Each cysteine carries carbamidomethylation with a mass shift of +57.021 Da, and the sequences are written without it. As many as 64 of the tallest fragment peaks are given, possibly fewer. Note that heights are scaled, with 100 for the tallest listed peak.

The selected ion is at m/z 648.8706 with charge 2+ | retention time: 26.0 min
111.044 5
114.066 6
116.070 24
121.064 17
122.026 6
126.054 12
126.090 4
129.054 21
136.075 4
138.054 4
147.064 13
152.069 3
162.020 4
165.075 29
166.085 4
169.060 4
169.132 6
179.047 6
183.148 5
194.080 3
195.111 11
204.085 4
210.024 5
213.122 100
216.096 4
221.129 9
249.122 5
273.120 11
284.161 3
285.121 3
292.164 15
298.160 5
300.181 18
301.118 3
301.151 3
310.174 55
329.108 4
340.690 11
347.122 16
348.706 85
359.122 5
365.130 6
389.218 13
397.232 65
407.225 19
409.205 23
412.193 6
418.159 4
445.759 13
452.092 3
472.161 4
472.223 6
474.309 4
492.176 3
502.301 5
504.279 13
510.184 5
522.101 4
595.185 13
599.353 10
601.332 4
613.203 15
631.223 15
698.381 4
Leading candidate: PPLPPPPPPPPPP
How sure: 50%
Runners-up: PPPPLPPPPPPPP, 20%; PPPLPPPPPPPPP, 10%; PPPPPLPPPPPPP, 10%
Another sequence also explains some of the peaks.
Fragment assignments (first sequence):
* 213.122 = y2
* 310.174 = y3
* 116.070 = y1
* 407.225 = y4
* 292.164 = y3-H2O
* 504.279 = y5
* 389.218 = y4-H2O
* 195.111 = b2
* 599.353 = b6
* 502.301 = b5
* 601.332 = y6
* 698.381 = y7

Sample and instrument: The origin of the sample is Homo sapiens. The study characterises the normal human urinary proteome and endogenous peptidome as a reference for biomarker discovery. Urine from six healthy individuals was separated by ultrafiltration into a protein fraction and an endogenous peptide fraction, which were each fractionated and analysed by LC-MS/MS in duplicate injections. Experimental condition: material: urine; clinical group: healthy; extract: endogenous peptide fraction (ultrafiltrate); fraction: fraction 3-5; method: LC-MS/MS, Q Exactive. Which fragmentation method? HCD.